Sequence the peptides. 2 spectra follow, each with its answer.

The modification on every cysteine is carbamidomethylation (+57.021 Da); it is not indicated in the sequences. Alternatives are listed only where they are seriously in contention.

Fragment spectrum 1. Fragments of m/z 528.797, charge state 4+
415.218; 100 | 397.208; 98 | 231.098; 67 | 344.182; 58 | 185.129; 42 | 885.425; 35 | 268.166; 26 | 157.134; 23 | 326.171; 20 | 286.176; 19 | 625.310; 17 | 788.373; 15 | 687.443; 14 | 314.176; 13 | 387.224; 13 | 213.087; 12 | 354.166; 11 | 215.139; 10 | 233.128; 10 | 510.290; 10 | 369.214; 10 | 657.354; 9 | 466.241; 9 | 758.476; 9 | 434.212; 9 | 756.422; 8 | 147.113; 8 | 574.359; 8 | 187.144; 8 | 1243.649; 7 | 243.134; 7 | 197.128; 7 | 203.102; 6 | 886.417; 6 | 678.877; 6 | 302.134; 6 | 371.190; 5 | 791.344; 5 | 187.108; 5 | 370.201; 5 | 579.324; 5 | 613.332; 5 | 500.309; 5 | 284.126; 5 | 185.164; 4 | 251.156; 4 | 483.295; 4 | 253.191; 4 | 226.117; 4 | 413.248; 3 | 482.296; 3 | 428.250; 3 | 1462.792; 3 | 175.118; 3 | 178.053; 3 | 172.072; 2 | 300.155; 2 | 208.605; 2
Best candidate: TGKEIQVIENNQALADKLK
Match confidence: 90%
Runners-up: none close
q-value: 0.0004
Protein match: Dipeptidyl-peptidase-4 (SAMN05444388_101522, A0A1M5GQZ5)
Observed mass: 2111.159 Da
Ions assigned: y1 (147.11), b7-NH3²⁺ (370.20), y5 (574.36), y11-H2O²⁺ (613.33), b6 (657.35), y12²⁺ (678.88), y6 (687.44), b7 (756.42), y7 (758.48), y11 (1243.65)

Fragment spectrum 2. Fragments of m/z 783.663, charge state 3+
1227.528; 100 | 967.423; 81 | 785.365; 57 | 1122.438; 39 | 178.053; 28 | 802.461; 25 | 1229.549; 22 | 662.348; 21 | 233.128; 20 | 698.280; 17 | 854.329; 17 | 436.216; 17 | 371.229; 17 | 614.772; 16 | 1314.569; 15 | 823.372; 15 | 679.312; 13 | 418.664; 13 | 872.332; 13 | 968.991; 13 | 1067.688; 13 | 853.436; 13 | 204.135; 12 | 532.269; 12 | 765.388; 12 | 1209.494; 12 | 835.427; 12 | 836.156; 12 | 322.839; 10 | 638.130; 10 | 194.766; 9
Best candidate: HGSGSGQSSSYSPYGSGSGWSSSR
Match confidence: 90%
Runners-up: none close
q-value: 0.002
Protein match: Hornerin (HRNR, Q86YZ3)
Observed mass: 2347.967 Da
Ions assigned: y4 (436.22), y6 (679.31), b8 (698.28), y8 (823.37), b10-H2O (854.33), b10 (872.33), y10 (967.42), b12 (1122.44), y12 (1227.53), y13 (1314.57)

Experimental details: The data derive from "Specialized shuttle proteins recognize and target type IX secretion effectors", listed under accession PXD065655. The biological material was derived from Flavobacterium johnsoniae. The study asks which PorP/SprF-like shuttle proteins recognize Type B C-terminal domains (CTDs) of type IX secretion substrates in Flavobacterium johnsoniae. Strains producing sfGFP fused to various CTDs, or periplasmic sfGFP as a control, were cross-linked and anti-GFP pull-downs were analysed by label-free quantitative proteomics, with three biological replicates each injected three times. The digestion used trypsin. Recorded on Q Exactive Plus. Processing: isotope clusters collapsed and converted to charge 1; other peaks left as measured.